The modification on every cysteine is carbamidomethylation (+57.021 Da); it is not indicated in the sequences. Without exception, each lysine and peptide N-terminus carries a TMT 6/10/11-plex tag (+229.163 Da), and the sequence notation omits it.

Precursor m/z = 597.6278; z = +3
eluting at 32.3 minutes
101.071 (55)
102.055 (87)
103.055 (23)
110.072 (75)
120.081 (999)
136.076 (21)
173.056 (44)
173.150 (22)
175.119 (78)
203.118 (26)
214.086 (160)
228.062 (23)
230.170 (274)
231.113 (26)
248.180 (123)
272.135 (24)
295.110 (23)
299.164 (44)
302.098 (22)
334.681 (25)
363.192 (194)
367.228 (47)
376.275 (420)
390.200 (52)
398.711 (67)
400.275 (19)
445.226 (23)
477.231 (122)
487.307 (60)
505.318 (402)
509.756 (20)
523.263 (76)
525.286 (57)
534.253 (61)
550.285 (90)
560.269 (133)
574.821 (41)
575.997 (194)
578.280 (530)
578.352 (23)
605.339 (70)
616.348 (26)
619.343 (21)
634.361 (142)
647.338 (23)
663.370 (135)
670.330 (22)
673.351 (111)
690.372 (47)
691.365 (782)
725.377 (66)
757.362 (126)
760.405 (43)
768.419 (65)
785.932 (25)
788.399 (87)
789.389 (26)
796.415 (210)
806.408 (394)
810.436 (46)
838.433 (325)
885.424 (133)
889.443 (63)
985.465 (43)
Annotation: y1 (376.275); y2 (505.318); y3 (634.361); y5 (806.408); b1 (390.200); b2 (477.231); b3 (578.280); b4 (691.365); b5 (838.433); b6 (985.465); y2-18 (487.307); y3-18 (616.348); y5-18 (788.399); y5-17 (789.389); y6-64 (889.443); b3-18 (560.269); b4-18 (673.351); a3 (550.285); a4 (663.370); a5 (810.436); internal N(+0.98)G (173.056); internal FM(+15.99) (295.110); internal N(+0.98)GE (302.098); immonium E (102.055); immonium F (120.081); whole tag (230.170)
Best match: CSTIFM(+15.99)N(+0.98)GEEK
Confidence: good, 90%
Modified residues: oxidation on M6 and deamidation on N7; Chemical formula: C70[13C]8H125N15[15N]2O26S2; Mass error: -0.9 ppm; Neutral mass: 1789.862 Da

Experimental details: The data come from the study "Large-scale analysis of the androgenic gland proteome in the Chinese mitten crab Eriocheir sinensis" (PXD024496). The sample comes from Eriocheir sinensis. Androgenic glands ground in liquid nitrogen, sonicated in lysis buffer, proteins digested; peptides likely fractionated and analysed by LC-MS/MS on a Q Exactive HF. Conditions of this sample: material: androgenic gland. enzyme=trypsin. The measurements used Q Exactive HF as the mass spectrometer and HCD for fragmentation.